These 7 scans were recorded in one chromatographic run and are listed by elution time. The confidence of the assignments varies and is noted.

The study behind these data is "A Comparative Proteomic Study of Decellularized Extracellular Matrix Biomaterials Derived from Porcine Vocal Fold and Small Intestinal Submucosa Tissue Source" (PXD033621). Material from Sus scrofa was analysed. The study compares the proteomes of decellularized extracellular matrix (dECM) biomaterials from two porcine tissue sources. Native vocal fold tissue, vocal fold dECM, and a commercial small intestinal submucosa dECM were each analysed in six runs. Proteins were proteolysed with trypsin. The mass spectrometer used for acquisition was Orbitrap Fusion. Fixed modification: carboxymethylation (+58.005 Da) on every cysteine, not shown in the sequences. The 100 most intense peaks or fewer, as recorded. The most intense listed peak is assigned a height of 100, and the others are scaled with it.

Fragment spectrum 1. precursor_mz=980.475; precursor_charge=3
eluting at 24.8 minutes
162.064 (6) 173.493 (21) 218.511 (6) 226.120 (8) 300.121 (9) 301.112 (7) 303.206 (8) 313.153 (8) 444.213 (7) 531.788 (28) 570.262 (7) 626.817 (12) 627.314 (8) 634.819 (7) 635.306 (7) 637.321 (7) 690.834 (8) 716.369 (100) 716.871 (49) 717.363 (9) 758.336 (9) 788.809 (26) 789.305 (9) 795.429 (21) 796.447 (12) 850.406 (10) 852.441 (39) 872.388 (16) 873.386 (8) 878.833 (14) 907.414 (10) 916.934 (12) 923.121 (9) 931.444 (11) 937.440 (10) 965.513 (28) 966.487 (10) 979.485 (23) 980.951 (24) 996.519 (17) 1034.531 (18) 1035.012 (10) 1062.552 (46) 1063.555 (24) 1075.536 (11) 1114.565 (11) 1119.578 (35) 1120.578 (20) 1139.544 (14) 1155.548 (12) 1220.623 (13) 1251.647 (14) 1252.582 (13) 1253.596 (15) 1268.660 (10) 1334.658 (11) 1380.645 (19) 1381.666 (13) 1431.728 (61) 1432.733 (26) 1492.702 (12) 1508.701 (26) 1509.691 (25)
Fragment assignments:
y3: 303.206
y8: 795.429
y9: 852.441
y10: 965.513
y11: 1062.552
y11++: 531.788
y12: 1119.578
y13: 1220.623
y15: 1334.658
y16: 1431.728
y16++: 716.369
b13++: 570.262
b14: 1252.582
b16: 1380.645
b16++: 690.834
b17: 1508.701
y26-NH3++: 1155.548
QP internal: 226.120
P[+15.9949]GE internal: 300.121
GEGG internal: 301.112
PGGT internal: 313.153
EKGE internal: 444.213
y16++ isotope: 716.871
y11 isotope: 1063.555
y12 isotope: 1120.578
y16 isotope: 1432.733
Best candidate: GAP[+15.9949]GEKGEGGP[+15.9949]P[+15.9949]GIAGQPGGTGPP[+15.9949]GPP[+15.9949]GPQGVK, speculative, 35%; or none of these, fair, 65%
Neutral mass: 2938.403 Da

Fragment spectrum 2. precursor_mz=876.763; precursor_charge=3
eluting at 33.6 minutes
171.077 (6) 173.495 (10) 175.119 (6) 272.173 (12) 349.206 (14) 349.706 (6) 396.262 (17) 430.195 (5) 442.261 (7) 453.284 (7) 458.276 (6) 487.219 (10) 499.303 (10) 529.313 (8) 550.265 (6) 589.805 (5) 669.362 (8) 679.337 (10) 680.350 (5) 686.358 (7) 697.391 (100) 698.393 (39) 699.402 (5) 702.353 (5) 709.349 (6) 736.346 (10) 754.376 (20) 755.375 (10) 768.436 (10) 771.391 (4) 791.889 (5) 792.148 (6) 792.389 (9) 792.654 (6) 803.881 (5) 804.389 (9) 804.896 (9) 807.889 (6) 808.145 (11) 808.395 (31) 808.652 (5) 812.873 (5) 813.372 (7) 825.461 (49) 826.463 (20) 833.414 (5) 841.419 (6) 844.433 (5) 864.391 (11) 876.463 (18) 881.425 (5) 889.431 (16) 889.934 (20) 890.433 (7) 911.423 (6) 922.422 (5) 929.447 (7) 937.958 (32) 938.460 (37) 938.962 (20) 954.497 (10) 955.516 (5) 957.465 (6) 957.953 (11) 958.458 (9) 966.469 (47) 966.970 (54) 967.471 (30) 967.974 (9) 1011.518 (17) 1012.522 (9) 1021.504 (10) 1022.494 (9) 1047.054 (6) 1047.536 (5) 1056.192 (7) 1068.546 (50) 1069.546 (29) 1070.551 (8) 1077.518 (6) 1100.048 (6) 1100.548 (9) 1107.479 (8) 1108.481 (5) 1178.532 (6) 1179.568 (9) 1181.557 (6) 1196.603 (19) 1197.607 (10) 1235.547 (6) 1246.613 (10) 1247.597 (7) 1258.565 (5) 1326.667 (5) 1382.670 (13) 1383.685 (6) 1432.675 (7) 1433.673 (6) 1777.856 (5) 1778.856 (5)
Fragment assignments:
y1: 175.119
y2: 272.173
y4: 458.276
y5: 529.313
y7++: 349.206
y8: 768.436
y9: 825.461
y10: 954.497
y11: 1011.518
y12: 1068.546
y13: 1196.603
y15: 1382.670
y17++: 804.389
y19: 1777.856
y19++: 889.431
y20++: 937.958
y21++: 966.469
y24++: 1100.048
b4: 430.195
b5: 487.219
b8: 754.376
b11: 1021.504
b13: 1246.613
b15: 1432.675
y13-NH3: 1179.568
y13-H2O++: 589.805
y20-NH3++: 929.447
y21-H2O++: 957.465
y21-NH3++: 957.953
b7-H2O: 679.337
b9-H2O: 833.414
b12-H2O: 1100.548
b20-NH3++: 922.422
P[+15.9949]G internal: 171.077
KGPI internal: 396.262
PP[+15.9949]GPQG internal: 550.265
y7++ isotope: 349.706
b8 isotope: 755.375
y17++ isotope: 804.896
y9 isotope: 826.463
y19++ isotope: 889.934
y19++ 2nd isotope: 890.433
y20++ isotope: 938.460
y20++ 2nd isotope: 938.962
y21-NH3++ isotope: 958.458
y21++ isotope: 966.970
y21++ 2nd isotope: 967.471
y21++ 3rd isotope: 967.974
y11 isotope: 1012.522
y12 isotope: 1069.546
y12 2nd isotope: 1070.551
y13 isotope: 1197.607
b15 isotope: 1433.673
y19 isotope: 1778.856
Best candidate: DGEKGPIGPP[+15.9949]GPQGEQGGEGAPAASVPR, fair, 75%; or none of these, speculative, 25%
Neutral mass: 2627.267 Da

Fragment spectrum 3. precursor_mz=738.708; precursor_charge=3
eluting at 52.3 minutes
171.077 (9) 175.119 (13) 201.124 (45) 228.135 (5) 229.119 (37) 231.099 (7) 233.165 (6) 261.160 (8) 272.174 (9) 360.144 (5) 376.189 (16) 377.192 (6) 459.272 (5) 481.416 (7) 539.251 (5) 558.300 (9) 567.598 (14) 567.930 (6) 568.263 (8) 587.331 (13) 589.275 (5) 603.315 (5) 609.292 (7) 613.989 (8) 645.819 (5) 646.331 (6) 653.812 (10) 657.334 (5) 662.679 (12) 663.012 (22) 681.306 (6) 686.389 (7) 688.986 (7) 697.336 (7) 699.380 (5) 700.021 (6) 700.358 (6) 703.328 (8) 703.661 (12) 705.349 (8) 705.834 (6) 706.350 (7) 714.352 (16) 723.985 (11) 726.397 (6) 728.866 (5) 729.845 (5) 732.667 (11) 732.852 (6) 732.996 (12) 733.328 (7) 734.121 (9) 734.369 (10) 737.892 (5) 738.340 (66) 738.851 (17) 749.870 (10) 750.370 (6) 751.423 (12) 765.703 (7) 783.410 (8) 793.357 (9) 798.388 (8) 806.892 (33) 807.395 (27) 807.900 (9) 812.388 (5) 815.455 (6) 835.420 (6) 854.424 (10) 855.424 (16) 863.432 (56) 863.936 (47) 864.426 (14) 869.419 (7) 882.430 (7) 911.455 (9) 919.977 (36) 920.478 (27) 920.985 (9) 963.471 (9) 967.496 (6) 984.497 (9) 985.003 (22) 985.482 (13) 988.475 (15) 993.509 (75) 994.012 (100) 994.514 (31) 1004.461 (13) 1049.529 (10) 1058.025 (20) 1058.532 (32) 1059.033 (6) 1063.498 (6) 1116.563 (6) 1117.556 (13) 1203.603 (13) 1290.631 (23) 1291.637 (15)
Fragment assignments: nothing assigned
Best candidate: no reliable match
Neutral mass: 2213.102 Da

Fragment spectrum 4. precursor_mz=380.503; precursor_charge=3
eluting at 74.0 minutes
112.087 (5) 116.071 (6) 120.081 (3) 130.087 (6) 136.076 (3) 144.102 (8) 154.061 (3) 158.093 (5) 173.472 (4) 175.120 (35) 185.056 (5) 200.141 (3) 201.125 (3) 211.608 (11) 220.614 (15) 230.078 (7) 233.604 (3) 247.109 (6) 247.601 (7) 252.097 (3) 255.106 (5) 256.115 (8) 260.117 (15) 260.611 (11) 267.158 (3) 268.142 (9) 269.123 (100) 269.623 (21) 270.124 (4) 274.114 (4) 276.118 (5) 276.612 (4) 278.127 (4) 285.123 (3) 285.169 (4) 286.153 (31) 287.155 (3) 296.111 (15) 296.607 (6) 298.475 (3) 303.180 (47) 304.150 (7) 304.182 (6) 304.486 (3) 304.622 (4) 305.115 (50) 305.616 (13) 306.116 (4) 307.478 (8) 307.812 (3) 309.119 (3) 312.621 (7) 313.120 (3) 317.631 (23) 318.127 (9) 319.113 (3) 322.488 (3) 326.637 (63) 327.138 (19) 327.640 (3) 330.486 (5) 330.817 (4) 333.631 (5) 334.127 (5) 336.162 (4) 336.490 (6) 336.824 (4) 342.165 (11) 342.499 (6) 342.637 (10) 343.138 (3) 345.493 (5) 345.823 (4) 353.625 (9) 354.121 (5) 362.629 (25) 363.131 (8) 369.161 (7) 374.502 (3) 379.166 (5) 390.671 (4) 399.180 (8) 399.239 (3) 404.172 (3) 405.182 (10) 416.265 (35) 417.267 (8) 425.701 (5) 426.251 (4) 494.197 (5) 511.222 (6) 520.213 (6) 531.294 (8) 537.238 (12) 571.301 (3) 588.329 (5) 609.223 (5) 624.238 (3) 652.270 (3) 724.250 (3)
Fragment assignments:
y1: 175.120
y2: 303.180
y3: 416.265
y4: 531.294
y5++: 342.637
y6++: 399.180
y7+++: 304.150
y8+++: 342.165
b2: 230.078
b5: 609.223
b6: 724.250
y1-NH3: 158.093
y2-H2O: 285.169
y2-NH3: 286.153
y3-NH3: 399.239
y5-H2O++: 333.631
y5-NH3++: 334.127
precursor-H2O+++: 374.502
NLLD[+37.9469] internal: 494.197
Imm-R-NH3: 112.087
y2-NH3 isotope: 287.155
y2 isotope: 304.182
y7+++ isotope: 304.486
y8+++ isotope: 342.499
y5++ isotope: 343.138
y3 isotope: 417.267
Best candidate: DNLLDDLQR, carrying a calcium ion in place of two protons (+37.947 Da) at an undetermined site, good, 90%
Neutral mass: 1138.487 Da

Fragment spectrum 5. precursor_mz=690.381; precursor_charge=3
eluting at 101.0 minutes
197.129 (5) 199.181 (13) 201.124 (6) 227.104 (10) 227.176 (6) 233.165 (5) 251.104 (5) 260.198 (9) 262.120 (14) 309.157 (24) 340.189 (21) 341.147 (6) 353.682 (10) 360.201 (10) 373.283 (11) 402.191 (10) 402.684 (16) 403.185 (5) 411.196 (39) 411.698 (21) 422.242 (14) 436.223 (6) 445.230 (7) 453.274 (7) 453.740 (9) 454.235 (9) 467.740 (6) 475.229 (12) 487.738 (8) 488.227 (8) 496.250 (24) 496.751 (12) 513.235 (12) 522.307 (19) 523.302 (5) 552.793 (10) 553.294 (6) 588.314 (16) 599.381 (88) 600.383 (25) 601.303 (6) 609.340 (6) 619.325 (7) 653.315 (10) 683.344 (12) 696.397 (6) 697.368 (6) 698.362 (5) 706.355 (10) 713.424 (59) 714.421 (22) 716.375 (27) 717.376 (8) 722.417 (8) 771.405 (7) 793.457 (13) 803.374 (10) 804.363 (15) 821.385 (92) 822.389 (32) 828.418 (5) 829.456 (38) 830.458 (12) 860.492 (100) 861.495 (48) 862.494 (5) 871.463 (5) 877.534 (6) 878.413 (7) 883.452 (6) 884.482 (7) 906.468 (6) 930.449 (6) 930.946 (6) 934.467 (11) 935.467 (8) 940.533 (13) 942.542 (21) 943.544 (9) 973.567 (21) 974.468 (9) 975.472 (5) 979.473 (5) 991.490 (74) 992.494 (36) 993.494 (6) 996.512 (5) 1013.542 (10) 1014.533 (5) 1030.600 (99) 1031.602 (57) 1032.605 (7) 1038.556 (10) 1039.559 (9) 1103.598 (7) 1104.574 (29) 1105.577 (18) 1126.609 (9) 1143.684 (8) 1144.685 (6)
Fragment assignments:
y3: 360.201
y4: 475.229
y5: 588.314
y6: 716.375
y7: 829.456
y8: 942.542
y16++: 871.463
b2: 227.176
b6: 599.381
y6-H2O: 698.362
b7-H2O: 696.397
b9-NH3: 883.452
b10-H2O: 996.512
a2: 199.181
b6 isotope: 600.383
y6 isotope: 717.376
y7 isotope: 830.458
y8 isotope: 943.544
Best candidate: ILTATVDN[+0.9840]ANILLQIDNAR, fair, 80%; or ILTATVDNANILLQIDNAR isolated at M+1, speculative, 5%; or none of these, speculative, 15%
Neutral mass: 2068.121 Da

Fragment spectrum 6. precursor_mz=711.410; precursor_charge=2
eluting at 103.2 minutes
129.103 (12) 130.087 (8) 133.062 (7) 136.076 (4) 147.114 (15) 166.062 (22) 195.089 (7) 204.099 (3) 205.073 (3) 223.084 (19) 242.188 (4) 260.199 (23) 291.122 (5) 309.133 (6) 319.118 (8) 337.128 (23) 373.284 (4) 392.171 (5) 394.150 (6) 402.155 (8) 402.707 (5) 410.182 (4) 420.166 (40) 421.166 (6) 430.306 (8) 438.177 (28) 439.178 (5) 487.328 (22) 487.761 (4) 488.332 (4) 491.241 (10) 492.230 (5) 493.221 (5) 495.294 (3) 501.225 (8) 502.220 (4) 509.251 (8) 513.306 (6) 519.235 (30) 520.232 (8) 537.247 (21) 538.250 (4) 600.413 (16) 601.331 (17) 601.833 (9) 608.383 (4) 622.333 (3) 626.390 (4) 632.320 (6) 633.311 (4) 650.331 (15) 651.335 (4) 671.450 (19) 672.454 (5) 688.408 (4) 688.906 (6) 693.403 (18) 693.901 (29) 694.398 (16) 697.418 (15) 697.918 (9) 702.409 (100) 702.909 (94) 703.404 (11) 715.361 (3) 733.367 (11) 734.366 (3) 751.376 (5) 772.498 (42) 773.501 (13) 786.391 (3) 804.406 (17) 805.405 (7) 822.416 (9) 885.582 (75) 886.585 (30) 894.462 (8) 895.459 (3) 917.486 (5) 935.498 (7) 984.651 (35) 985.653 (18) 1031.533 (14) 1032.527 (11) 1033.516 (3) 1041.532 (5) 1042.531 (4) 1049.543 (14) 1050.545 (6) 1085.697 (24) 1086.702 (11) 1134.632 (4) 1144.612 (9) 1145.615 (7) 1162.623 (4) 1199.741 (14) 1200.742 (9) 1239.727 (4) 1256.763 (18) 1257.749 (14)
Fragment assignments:
y1: 147.114
y2: 260.199
y3: 373.284
y4: 430.306
y5: 487.328
y6: 600.413
y7: 671.450
y8: 772.498
y9: 885.582
y10: 984.651
y11: 1085.697
y12: 1199.741
y13: 1256.763
b1: 166.062
b2: 223.084
b3: 337.128
b4: 438.177
b5: 537.247
b6: 650.331
b7: 751.376
b8: 822.416
b9: 935.498
b11: 1049.543
b12: 1162.623
y1-H2O: 129.103
y1-NH3: 130.087
y2-H2O: 242.188
b2-H2O: 205.073
b3-H2O: 319.118
b4-H2O: 420.166
b5-H2O: 519.235
b6-H2O: 632.320
b7-H2O: 733.367
b8-H2O: 804.406
b8-H2O++: 402.707
b9-H2O: 917.486
b10-H2O++: 487.761
b11-H2O: 1031.533
b12-H2O: 1144.612
a2: 195.089
a3: 309.133
a4: 410.182
a5: 509.251
a6: 622.333
a12: 1134.632
precursor-H2O++: 702.409
b4-H2O isotope: 421.166
b4 isotope: 439.178
y5 isotope: 488.332
b5 isotope: 538.250
b6 isotope: 651.335
y7 isotope: 672.454
precursor-H2O++ isotope: 702.909
b7-H2O isotope: 734.366
y8 isotope: 773.501
b8-H2O isotope: 805.405
y9 isotope: 886.585
y10 isotope: 985.653
b11 isotope: 1050.545
y11 isotope: 1086.702
b12-H2O isotope: 1145.615
y12 isotope: 1200.742
Best candidate: [+27.9949]-HGNTVLTALGGILK, good, 90%
Modified residues: formylation on the N-terminus
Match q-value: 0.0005
Neutral mass: 1420.805 Da
Order taken from the database: none

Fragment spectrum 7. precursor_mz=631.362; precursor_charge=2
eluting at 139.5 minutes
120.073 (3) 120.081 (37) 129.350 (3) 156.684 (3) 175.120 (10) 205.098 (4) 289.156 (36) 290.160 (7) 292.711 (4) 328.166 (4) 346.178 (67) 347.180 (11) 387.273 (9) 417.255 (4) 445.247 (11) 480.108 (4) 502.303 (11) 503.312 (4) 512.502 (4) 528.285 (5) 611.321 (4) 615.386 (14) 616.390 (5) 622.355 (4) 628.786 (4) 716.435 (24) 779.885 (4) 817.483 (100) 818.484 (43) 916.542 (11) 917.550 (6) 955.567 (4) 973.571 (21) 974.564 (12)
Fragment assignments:
y1: 175.120
y3: 387.273
y4: 502.303
y5: 615.386
y6: 716.435
y7: 817.483
y8: 916.542
y9: 973.571
b2: 289.156
b3: 346.178
b4: 445.247
y9-H2O: 955.567
b3-H2O: 328.166
b5-H2O: 528.285
a4: 417.255
precursor-H2O++: 622.355
FG internal: 205.098
Imm-F: 120.081
b2 isotope: 290.160
b3 isotope: 347.180
y5 isotope: 616.390
y7 isotope: 818.484
y8 isotope: 917.550
Best candidate: [+27.9949]-IFGVTTLDIVR, good, 85%; or none of these, speculative, 15%
Modified residues: formylation on the N-terminus
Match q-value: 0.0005
Neutral mass: 1260.709 Da
Order taken from the database: I1-F2, I9-V10